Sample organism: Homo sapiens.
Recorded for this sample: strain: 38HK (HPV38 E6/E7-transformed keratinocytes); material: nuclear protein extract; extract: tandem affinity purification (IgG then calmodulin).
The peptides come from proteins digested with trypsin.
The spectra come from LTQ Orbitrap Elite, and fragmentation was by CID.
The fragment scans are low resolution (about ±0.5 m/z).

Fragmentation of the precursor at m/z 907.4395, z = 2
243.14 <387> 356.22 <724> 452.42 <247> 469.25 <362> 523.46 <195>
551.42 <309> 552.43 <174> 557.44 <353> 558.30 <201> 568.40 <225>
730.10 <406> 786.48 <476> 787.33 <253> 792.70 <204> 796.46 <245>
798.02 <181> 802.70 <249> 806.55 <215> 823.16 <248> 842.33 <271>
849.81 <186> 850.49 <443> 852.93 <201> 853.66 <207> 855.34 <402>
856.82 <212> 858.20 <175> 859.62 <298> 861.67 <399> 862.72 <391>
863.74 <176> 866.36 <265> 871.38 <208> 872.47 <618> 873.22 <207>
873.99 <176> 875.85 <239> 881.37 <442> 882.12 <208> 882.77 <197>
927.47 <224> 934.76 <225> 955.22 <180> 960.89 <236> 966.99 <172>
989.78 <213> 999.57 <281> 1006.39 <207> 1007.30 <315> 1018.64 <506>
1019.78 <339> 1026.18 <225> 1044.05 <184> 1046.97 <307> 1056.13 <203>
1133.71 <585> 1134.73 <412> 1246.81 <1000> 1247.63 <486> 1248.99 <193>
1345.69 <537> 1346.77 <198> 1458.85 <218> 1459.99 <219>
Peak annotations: [(557.44, "y4"), (1018.64, "y7"), (1133.71, "y8"), (1246.81, "y9"), (1345.69, "y10"), (1458.85, "y11"), (730.10, "y11 2+"), (786.48, "y12 2+"), (850.49, "y13 2+"), (243.14, "b2"), (356.22, "b3"), (469.25, "b4"), (568.40, "b5"), (796.46, "b7"), (452.42, "b4-NH3"), (551.42, "b5-NH3"), (1019.78, "y7 13C"), (1134.73, "y8 13C"), (1247.63, "y9 13C"), (1346.77, "y10 13C"), (1459.99, "y11 13C")]
Match: [+57.0215]-GQLLVLDC[+57.0215]WDHC[+57.0215]IK 0.80; alternatively something unlisted 0.20